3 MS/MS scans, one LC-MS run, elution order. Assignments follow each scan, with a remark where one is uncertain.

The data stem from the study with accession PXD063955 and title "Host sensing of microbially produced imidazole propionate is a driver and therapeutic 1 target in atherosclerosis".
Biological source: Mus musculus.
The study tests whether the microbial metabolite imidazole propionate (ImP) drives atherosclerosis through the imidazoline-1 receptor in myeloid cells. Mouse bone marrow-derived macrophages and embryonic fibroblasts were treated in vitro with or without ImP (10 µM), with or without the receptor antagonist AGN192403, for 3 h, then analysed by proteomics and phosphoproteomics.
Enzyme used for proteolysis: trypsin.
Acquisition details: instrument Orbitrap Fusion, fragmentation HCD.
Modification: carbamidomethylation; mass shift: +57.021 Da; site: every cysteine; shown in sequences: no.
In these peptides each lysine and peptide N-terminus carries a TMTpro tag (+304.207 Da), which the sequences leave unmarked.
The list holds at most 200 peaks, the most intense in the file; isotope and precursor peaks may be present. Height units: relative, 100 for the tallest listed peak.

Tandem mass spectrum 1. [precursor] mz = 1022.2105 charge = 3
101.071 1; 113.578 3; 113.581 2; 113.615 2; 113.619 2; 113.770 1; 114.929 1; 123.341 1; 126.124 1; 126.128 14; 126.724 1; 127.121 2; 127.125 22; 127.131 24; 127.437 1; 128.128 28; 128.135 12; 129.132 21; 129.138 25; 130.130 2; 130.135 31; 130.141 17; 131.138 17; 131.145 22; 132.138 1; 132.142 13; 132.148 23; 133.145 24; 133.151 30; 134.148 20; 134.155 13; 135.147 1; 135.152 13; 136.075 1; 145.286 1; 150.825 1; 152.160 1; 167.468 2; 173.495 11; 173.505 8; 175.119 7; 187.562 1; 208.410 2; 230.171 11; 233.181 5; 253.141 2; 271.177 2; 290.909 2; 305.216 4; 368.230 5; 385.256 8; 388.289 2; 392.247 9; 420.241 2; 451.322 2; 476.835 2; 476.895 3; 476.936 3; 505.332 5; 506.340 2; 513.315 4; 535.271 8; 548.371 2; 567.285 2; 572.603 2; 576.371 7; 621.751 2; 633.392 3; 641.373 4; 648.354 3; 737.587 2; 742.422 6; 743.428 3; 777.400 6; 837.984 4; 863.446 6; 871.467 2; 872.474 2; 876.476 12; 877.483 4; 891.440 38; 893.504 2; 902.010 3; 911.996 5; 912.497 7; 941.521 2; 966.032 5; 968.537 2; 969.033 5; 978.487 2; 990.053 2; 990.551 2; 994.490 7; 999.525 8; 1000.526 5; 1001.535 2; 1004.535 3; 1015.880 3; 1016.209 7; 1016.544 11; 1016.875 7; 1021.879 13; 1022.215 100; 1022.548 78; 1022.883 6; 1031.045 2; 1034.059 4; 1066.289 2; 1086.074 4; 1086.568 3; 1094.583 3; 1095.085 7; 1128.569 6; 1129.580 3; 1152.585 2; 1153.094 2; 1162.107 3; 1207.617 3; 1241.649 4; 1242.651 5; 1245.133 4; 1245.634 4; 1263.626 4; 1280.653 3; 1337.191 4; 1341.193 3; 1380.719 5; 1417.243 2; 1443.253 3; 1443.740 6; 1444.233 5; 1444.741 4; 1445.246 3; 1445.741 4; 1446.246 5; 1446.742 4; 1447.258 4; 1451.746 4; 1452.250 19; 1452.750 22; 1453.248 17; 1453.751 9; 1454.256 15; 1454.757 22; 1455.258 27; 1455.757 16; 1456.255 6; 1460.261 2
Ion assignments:
- 101.07: immonium Q
- 126.12: tag reporter
- 126.13: tag reporter
- 127.12: tag reporter
- 127.13: tag reporter
- 127.13: tag reporter
- 128.13: tag reporter
- 128.14: tag reporter
- 129.13: tag reporter
- 129.14: tag reporter
- 130.13: tag reporter
- 130.14: tag reporter
- 130.14: tag reporter
- 131.14: tag reporter
- 131.15: tag reporter
- 132.14: tag reporter
- 132.14: tag reporter
- 132.15: tag reporter
- 133.15: tag reporter
- 133.15: tag reporter
- 134.15: tag reporter
- 134.16: tag reporter
- 135.15: tag reporter
- 135.15: tag reporter
- 175.12: y1
- 271.18: y2-NH3
- 305.22: intact tag
- 368.23: y3-NH3
- 385.26: y3
- 392.25: b1
- 505.33: b2
- 506.34: b2+i
- 513.32: y4
- 548.37: a3
- 576.37: b3
- 633.39: b4
- 641.37: y5
- 742.42: y6
- 743.43: y6+i
- 871.47: y7
- 872.47: y7+i
- 876.48: b6
- 877.48: b6+i
- 902.01: y12^2
- 912.50: b11^2
- 969.03: b12^2
- 999.53: y8
- 1000.53: y8+i
- 1001.54: y8+2i
- 1004.54: b7
- 1016.21: prec-H2O^3
- 1016.54: prec-H2O^3+i
- 1016.88: prec-H2O^3+2i
- 1022.22: prec^3
- 1022.55: prec^3+i
- 1022.88: prec^3+2i
- 1031.05: y14^2
- 1086.07: y15-H2O^2
- 1086.57: y15-H2O^2+i
- 1095.09: y15^2
- 1128.57: y9
- 1129.58: y9+i
- 1152.59: y16^2
- 1153.09: y16^2+i
- 1162.11: b15^2
- 1207.62: y17-H2O^2
- 1241.65: y10
- 1242.65: y10+i
- 1245.13: y18^2
- 1245.63: y18^2+i
- 1280.65: y19^2
- 1337.19: y20^2
Proposed sequence: SLAGQDQEEQ[+0.9840]KLEQETQQPLR - 65%; alternatively SLAGQDQEEQKLEQETQQPLR picked at isotope +1 - 25%

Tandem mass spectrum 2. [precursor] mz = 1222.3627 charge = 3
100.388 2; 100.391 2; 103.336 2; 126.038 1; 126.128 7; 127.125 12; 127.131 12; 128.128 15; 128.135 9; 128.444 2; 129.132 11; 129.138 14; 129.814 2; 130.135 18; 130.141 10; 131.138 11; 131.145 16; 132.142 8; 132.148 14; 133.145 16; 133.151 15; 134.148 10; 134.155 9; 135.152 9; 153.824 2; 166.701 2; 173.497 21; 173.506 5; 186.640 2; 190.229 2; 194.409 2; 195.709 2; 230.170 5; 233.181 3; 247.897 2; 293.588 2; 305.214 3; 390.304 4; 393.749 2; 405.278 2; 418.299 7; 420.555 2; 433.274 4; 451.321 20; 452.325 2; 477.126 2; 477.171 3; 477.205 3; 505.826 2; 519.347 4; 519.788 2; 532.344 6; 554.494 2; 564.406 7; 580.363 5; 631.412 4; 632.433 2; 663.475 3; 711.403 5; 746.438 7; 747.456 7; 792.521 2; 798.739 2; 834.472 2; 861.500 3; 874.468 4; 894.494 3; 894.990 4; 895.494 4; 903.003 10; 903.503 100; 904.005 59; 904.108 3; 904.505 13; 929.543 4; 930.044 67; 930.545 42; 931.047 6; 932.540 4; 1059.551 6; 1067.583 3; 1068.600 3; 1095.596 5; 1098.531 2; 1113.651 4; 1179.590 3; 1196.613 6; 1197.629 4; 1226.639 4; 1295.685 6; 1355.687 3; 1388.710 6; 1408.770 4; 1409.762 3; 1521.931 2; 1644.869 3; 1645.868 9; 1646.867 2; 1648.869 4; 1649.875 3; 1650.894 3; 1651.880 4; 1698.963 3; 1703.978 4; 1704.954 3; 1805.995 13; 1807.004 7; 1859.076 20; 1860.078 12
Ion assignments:
- 126.13: tag reporter
- 127.13: tag reporter
- 127.13: tag reporter
- 128.13: tag reporter
- 128.14: tag reporter
- 129.13: tag reporter
- 129.14: tag reporter
- 130.14: tag reporter
- 130.14: tag reporter
- 131.14: tag reporter
- 131.15: tag reporter
- 132.14: tag reporter
- 132.15: tag reporter
- 133.15: tag reporter
- 133.15: tag reporter
- 134.15: tag reporter
- 134.16: tag reporter
- 135.15: tag reporter
- 305.21: intact tag
- 390.30: a1
- 418.30: b1
- 451.32: y1
- 452.33: y1+i
- 519.35: b2
- 564.41: y2
- 632.43: b3
- 792.52: y4
- 929.54: y11^2
Proposed sequence: ITLLRELGQGSFGMVYEGNAKDIIK - 80%; alternatively something else - 20%

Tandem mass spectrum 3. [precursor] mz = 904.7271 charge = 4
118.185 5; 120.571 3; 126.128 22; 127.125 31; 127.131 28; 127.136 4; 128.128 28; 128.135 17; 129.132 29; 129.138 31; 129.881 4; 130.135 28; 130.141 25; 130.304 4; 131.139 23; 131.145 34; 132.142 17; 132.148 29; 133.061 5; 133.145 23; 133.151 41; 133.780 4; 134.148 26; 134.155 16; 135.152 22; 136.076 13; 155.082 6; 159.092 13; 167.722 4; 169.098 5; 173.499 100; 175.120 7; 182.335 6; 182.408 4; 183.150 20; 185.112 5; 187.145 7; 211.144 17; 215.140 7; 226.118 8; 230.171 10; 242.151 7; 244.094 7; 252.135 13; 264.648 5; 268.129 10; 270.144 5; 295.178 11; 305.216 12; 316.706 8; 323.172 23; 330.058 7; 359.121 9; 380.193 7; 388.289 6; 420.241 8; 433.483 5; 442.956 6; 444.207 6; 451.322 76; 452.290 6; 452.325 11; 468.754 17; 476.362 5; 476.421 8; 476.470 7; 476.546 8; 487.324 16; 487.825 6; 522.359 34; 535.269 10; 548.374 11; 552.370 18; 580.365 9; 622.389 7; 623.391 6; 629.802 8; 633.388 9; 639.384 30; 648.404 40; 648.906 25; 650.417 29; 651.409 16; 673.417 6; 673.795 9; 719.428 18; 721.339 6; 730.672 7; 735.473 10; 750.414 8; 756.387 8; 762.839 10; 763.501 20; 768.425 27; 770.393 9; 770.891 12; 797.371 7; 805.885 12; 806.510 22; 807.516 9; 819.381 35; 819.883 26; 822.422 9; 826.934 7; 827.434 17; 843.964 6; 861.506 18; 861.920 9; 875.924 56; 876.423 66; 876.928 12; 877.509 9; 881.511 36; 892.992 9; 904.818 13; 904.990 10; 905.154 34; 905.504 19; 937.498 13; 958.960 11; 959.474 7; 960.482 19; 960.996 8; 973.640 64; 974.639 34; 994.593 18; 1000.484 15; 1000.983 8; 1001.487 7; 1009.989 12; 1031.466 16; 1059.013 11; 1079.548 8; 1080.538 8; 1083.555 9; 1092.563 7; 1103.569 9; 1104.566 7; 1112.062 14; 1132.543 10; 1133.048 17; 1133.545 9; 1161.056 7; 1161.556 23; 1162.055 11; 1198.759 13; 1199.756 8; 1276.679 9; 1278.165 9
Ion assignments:
- 126.13: tag reporter
- 127.13: tag reporter
- 127.13: tag reporter
- 127.14: tag reporter
- 128.13: tag reporter
- 128.14: tag reporter
- 129.13: tag reporter
- 129.14: tag reporter
- 130.14: tag reporter
- 130.14: tag reporter
- 131.14: tag reporter
- 131.15: tag reporter
- 132.14: tag reporter
- 132.15: tag reporter
- 133.15: tag reporter
- 133.15: tag reporter
- 134.15: tag reporter
- 134.16: tag reporter
- 135.15: tag reporter
- 226.12: internal-PGA
- 252.14: internal-GPP
- 305.22: intact tag
- 323.17: internal-PPGA
- 420.24: b1
- 451.32: y1
- 452.29: internal-PLLQ
- 452.33: y1+i
- 487.32: y6^2
- 487.83: y6^2+i
- 522.36: y2
- 535.27: b2
- 629.80: b9-H3PO4^2
- 633.39: y3-NH3
- 648.40: y10^2
- 648.91: y10^2+i
- 650.42: y3
- 721.34: b4
- 762.84: b11^2
- 763.50: y4
- 770.39: b12-H3PO4^2
- 770.89: b12-H3PO4^2+i
- 819.38: b12^2
- 819.88: b12^2+i
- 826.93: b13-H3PO4^2
- 875.92: b13^2
- 876.42: b13^2+i
- 876.93: b13^2+2i
- 958.96: b15-H2O^2
- 973.64: y6
- 974.64: y6+i
- 1059.01: b17-H2O^2
- 1083.56: b18-H3PO4^2
- 1112.06: b19-H3PO4^2
- 1132.54: b18^2
- 1133.05: b18^2+i
- 1133.55: b18^2+2i
- 1161.06: b19^2
- 1198.76: y9
- 1199.76: y9+i
Proposed sequence: DDGES[+79.9663]QPRSPALLPSTVEGPPGAPLLQAK - 55%; alternatively DDGESQPRS[+79.9663]PALLPSTVEGPPGAPLLQAK - 40%